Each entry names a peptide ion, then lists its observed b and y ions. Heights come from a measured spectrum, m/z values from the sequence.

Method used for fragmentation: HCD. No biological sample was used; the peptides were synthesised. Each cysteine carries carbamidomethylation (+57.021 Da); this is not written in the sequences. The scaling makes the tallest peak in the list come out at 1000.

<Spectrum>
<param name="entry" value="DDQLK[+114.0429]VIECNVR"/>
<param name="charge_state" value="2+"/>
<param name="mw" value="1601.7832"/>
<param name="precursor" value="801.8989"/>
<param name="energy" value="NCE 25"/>
<MZ>175.119 231.061 274.187 359.120 388.230 472.204 548.261 566.301 622.843 677.304 686.872 714.342 744.385 790.388 813.410 889.456 926.494 1055.537 1131.594 1244.678 1428.679</MZ>
<RelativeIntensity>100 50 30 380 50 220 230 100 220 510 120 250 80 760 240 1000 200 60 560 110 40</RelativeIntensity>
<assignment>"y1" "b2" "y2" "b3" "y3" "b4" "y4" "y8^2" "y9^2" "y5" "y10^2" "b5" "y11^2" "y6" "b6" "y7" "b7" "b8" "y8" "y9" "b11"</assignment>
</Spectrum>

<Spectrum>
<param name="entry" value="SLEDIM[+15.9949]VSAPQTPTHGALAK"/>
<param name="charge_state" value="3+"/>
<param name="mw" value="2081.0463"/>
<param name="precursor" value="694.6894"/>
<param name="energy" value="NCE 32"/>
<MZ>147.113 201.123 218.150 330.166 331.234 349.203 397.730 402.271 445.193 448.253 459.293 512.283 558.277 560.809 596.328 639.844 689.378 697.399 705.312 762.896 794.452 804.381 819.438 876.951 895.500 932.959 941.472 1023.558 1120.611 1191.648 1278.680 1377.749</MZ>
<RelativeIntensity>130 670 110 130 50 10 90 20 390 40 140 60 110 1000 240 200 200 40 60 220 670 20 30 50 310 20 50 60 880 140 250 70</RelativeIntensity>
<assignment>"y1" "b2" "y2" "b3" "y3" "y7^2" "y8^2" "y4" "b4" "y9^2" "y5" "y10^2" "b5" "y11^2" "y12^2" "y13^2" "y14^2" "y7" "b6" "y15^2" "y8" "b7" "y16^2" "y17^2" "y9" "b18^2" "y18^2" "y10" "y11" "y12" "y13" "y14"</assignment>
</Spectrum>

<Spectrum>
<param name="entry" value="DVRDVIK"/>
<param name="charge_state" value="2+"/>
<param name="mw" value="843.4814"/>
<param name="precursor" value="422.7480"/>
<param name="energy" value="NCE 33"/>
<MZ>147.113 215.103 243.619 260.197 359.265 365.235 371.204 474.292 486.231 585.299 630.393 698.383</MZ>
<RelativeIntensity>510 40 70 70 40 200 170 20 800 1000 40 320</RelativeIntensity>
<assignment>"y1" "b2" "b4^2" "y2" "y3" "y6^2" "b3" "y4" "b4" "b5" "y5" "b6"</assignment>
</Spectrum>

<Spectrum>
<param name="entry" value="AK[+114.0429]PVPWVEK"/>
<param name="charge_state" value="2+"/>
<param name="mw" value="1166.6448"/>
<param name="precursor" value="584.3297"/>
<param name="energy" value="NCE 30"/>
<MZ>147.113 276.155 314.182 375.224 427.742 510.303 548.811 561.303 658.356 757.424 854.477</MZ>
<RelativeIntensity>60 30 230 40 10 20 40 10 580 30 1000</RelativeIntensity>
<assignment>"y1" "y2" "b2" "y3" "y7^2" "b4" "y8^2" "y4" "y5" "y6" "y7"</assignment>
</Spectrum>

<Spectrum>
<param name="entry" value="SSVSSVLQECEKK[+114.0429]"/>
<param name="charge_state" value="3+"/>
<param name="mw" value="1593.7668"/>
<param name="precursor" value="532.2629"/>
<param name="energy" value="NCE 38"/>
<MZ>175.071 261.156 274.140 361.172 389.251 448.204 468.216 518.293 524.758 678.324 807.367 935.425 1048.509 1147.578 1234.610</MZ>
<RelativeIntensity>950 680 740 150 950 70 90 330 160 700 1000 610 680 100 50</RelativeIntensity>
<assignment>"b2" "y1" "b3" "b4" "y2" "b5" "y6^2" "y3" "y7^2" "y4" "y5" "y6" "y7" "y8" "y9"</assignment>
</Spectrum>

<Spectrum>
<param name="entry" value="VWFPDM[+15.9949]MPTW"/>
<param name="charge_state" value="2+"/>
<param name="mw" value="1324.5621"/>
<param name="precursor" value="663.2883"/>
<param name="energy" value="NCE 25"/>
<MZ>205.097 286.155 306.145 403.198 433.223 534.238 792.339 893.353 923.379 1020.432 1040.422 1121.479</MZ>
<RelativeIntensity>450 1000 190 590 200 100 120 560 380 30 180 270</RelativeIntensity>
<assignment>"y1" "b2" "y2" "y3" "b3" "y4" "b6" "y7" "b7" "b8" "y8" "b9"</assignment>
</Spectrum>

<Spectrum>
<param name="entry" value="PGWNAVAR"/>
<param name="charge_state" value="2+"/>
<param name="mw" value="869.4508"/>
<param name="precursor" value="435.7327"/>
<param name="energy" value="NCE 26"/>
<MZ>155.081 175.119 246.156 341.161 345.224 358.696 416.262 455.204 526.241 530.305 625.309 716.384 773.405</MZ>
<RelativeIntensity>290 90 90 130 170 30 290 70 50 550 20 470 1000</RelativeIntensity>
<assignment>"b2" "y1" "y2" "b3" "y3" "y6^2" "y4" "b4" "b5" "y5" "b6" "y6" "y7"</assignment>
</Spectrum>

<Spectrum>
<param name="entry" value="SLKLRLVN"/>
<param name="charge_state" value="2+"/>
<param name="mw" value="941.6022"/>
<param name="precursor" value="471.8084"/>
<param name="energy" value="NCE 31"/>
<MZ>133.061 201.123 299.705 356.247 371.750 405.782 428.292 442.302 501.314 598.404 614.398 711.488 742.493 810.556</MZ>
<RelativeIntensity>230 210 100 100 460 140 90 40 170 60 800 90 1000 130</RelativeIntensity>
<assignment>"y1" "b2" "b5^2" "b6^2" "y6^2" "b7^2" "y7^2" "b4" "y4" "b5" "y5" "b6" "y6" "b7"</assignment>
</Spectrum>

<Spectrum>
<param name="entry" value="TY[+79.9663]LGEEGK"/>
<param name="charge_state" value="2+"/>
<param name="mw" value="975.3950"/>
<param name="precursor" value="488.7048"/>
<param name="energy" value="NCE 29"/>
<MZ>147.113 204.134 333.177 345.085 458.169 462.219 515.190 519.241 632.325 644.233 773.275 875.355</MZ>
<RelativeIntensity>50 220 120 780 120 50 40 490 1000 40 20 290</RelativeIntensity>
<assignment>"y1" "y2" "y3" "b2" "b3" "y4" "b4" "y5" "y6" "b5" "b6" "y7"</assignment>
</Spectrum>

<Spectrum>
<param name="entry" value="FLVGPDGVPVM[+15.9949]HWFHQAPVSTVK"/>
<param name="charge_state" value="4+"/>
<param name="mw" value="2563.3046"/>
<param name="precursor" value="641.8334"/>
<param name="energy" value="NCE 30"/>
<MZ>147.113 246.181 261.160 315.695 347.229 360.228 417.250 434.261 483.772 593.971 630.382 686.351 701.419 711.024 716.695 718.875 735.702 768.725 785.419 792.393 829.478 841.927 890.454 939.988 966.537 968.499 1026.012 1113.605 1299.684</MZ>
<RelativeIntensity>60 20 530 10 20 10 20 20 20 150 180 20 80 20 160 60 150 20 20 90 40 20 1000 40 60 90 80 50 20</RelativeIntensity>
<assignment>"y1" "y2" "b2" "y6^2" "y3" "b3" "b4" "y4" "y9^2" "y15^3" "y6" "b7" "y7" "b19^3" "y19^3" "y12^2" "y20^3" "y21^3" "b8" "y13^2" "y8" "y14^2" "y15^2" "y16^2" "y9" "y17^2" "y18^2" "y10" "y11"</assignment>
</Spectrum>